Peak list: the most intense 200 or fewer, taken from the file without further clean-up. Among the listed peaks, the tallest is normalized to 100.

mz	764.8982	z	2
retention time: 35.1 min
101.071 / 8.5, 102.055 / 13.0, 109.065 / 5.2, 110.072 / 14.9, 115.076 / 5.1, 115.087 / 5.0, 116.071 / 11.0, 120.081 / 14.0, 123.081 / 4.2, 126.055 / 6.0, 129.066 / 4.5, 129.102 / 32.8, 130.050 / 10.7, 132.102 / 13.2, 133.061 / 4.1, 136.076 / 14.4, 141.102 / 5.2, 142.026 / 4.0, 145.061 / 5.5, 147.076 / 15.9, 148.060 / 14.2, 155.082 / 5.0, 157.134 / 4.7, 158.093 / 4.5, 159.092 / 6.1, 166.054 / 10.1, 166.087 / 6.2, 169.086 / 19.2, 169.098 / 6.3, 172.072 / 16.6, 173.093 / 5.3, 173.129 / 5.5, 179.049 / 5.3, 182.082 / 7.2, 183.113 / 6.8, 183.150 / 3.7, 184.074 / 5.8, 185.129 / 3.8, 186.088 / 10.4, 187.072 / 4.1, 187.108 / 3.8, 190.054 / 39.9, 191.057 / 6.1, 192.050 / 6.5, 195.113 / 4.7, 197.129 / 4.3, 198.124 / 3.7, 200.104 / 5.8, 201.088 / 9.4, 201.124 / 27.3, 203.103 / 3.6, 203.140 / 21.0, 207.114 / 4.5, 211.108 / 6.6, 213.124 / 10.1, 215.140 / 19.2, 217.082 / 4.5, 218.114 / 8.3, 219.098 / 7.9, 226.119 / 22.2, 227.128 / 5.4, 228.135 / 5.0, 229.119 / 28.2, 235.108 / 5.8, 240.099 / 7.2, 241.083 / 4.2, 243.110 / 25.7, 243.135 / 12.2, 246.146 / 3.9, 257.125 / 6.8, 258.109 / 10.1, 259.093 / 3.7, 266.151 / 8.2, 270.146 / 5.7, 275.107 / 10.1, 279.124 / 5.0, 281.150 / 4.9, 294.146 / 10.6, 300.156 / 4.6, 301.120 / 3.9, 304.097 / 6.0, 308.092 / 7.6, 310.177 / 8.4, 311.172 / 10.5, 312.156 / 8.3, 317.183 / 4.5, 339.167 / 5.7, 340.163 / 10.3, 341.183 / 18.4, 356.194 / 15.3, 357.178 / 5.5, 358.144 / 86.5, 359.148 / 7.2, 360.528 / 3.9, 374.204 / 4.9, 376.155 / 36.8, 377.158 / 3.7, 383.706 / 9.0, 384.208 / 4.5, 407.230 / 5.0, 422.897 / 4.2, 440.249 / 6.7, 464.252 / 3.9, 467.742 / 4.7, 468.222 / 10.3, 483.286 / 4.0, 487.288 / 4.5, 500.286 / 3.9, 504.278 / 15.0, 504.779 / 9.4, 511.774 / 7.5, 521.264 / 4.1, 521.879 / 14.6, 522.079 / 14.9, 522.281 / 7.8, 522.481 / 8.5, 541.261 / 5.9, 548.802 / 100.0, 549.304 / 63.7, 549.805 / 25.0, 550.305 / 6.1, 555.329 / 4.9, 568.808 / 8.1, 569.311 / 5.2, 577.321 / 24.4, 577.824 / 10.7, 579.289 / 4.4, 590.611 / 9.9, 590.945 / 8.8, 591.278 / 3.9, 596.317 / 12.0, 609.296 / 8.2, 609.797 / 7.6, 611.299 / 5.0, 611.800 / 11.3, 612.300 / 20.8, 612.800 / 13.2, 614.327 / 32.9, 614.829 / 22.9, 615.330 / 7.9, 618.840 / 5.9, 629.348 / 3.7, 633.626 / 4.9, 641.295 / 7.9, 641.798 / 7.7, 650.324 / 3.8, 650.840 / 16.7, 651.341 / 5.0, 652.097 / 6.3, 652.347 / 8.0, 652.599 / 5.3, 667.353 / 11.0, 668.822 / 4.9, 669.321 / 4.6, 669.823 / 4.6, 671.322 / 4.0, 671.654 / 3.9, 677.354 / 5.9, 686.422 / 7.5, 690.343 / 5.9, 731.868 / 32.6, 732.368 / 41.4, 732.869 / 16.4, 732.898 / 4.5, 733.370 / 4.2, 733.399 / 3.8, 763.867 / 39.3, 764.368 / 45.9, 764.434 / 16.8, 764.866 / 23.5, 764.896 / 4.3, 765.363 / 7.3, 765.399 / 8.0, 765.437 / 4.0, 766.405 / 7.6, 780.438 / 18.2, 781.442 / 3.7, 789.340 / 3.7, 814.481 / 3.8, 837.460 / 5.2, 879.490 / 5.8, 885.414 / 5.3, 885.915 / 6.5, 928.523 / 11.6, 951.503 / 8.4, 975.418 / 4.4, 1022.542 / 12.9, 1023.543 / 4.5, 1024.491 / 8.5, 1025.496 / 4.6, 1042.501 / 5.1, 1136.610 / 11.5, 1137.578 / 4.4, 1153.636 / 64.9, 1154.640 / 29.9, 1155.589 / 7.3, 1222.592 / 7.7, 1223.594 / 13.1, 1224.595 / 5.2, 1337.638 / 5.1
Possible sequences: {"EVM[Oxidation]PQNQKAIGNAL": "99%"}
Elemental formula: C64H109N19O22S | Calculated mass: 1527.7715 Da | Precursor mass error: +6.7 ppm | Intensity explained: 29% | Cleavages seen: 10 of 13 | Taxon: Mus musculus
Annotation: 101.071 imm. Q; 102.055 a1; 132.102 y1; 185.129 y2-H2O; 201.124 a2; 203.140 y2; 211.108 b2-H2O; 229.119 b2; 243.110 internal GNA; 300.156 y3-NH3; 312.156 b3-CH4SO; 317.183 y3; 340.163 internal PQN; 356.194 y4-H2O; 357.178 y4-NH3; 358.144 b3-H2O; 359.148 b3-H2O isotope; 374.204 y4; 376.155 b3; 377.158 b3 isotope; 468.222 internal PQNQ; 487.288 y5; 568.808 y11-NH3²⁺; 569.311 y11-NH3²⁺ isotope; 577.321 y11²⁺; 577.824 y11²⁺ isotope; 596.317 internal PQNQK; 618.840 y12-CH4SO²⁺; 650.840 y12²⁺; 651.341 y12²⁺ isotope; 667.353 internal PQNQKA; 686.422 y7; 690.343 b13-H2O²⁺; 732.898 precursor-CH4SO²⁺; 733.399 precursor-CH4SO²⁺ isotope; 764.896 precursor²⁺; 814.481 y8; 928.523 y9; 1024.491 b9-H2O; 1025.496 b9-H2O isotope; 1042.501 b9; 1136.610 y11-NH3; 1137.578 b10-H2O; 1153.636 y11; 1154.640 y11 isotope; 1155.589 b10

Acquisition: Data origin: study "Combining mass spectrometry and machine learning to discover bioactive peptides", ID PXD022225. This one is from Mus musculus. Conditions of this sample: material: brain; strain: C57BL/KS; genotype: Lepr db/+; health: lean control; time: age 15 weeks. The samples were not digested with a protease. Fragmentation: HCD.